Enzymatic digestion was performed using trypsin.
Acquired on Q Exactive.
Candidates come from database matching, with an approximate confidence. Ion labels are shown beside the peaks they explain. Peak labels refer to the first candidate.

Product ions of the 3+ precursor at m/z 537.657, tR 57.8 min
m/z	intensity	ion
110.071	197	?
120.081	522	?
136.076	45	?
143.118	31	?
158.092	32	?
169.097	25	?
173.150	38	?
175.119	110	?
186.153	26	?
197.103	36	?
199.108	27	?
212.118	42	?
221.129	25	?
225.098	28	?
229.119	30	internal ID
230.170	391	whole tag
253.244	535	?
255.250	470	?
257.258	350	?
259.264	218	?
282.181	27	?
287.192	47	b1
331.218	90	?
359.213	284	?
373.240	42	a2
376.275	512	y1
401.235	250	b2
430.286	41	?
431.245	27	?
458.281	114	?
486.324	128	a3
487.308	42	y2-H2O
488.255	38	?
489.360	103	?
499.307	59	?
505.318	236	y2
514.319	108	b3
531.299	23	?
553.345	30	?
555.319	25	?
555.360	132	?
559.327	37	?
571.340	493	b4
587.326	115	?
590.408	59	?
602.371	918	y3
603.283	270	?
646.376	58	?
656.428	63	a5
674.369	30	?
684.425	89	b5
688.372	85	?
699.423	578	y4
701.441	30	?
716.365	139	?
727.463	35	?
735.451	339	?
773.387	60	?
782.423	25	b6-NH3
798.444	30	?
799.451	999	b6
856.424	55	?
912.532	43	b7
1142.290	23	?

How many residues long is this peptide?
The peptide is 11 residues long.

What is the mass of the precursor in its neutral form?
The value is 1609.949 Da, the product of (m/z − 1.00728) and 3.

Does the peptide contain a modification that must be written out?
Yes. On the peptide: a TMT 6/10/11-plex tag on the N-terminus and a TMT 6/10/11-plex tag on K11.

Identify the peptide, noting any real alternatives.
[+229.1629]-GNLGIDLPPEK[+229.1629], 99%

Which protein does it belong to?
Pyruvate kinase (KIW84_062138, A0A9D4W506, Pisum sativum), residues 281 to 291 (shared; other genes: 2).

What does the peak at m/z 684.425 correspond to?
What appears at m/z 684.425 is b5, namely the first 5 residues (GNLGI), charge 1+.

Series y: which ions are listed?
y1, y2, y3 and y4.